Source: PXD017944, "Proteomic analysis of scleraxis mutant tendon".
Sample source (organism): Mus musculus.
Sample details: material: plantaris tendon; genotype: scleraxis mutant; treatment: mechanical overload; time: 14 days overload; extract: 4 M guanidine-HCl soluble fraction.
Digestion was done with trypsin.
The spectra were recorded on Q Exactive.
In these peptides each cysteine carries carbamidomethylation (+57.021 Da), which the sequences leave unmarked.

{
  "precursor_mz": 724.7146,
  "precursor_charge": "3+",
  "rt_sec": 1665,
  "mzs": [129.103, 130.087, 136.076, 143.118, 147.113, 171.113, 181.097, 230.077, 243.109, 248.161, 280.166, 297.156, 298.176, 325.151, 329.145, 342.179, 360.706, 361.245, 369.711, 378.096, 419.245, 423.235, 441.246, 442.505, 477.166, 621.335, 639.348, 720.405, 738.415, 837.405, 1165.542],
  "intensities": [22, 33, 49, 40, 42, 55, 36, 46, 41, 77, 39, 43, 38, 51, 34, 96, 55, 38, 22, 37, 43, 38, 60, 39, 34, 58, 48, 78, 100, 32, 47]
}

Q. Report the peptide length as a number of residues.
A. 21 amino acid residues.

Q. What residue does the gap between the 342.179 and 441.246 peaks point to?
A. A residue mass of 99.068, that of valine (V), matches the observed gap of 99.067.

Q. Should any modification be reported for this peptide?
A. Yes, as follows: oxidation on M16.

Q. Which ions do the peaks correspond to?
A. 147.113 = y1 | 248.161 = y2 | 361.245 = y3 | 837.405 = y7 | 1165.542 = y11 | 243.109 = b2 | 342.179 = b3 | 441.246 = b4 | 639.348 = b6 | 738.415 = b7 | 129.103 = y1-H2O | 130.087 = y1-NH3 | 325.151 = b3-NH3 | 423.235 = b4-H2O | 621.335 = b6-H2O | 720.405 = b7-H2O | 143.118 = internal-VA-CO | 171.113 = internal-VA | 230.077 = internal-GGD | 280.166 = internal-VPT-H2O | 298.176 = internal-VPT | 329.145 = internal-VGGD | 378.096 = internal-DM[+15.9949]D | 477.166 = internal-DVDM[+15.9949]

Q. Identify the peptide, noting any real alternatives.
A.
1. QNVVPTVVAVGGDVDM[+15.9949]DVLTK, probability 0.99

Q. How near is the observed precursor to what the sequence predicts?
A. The computed m/z is 724.7121; the error is therefore +3.5 ppm.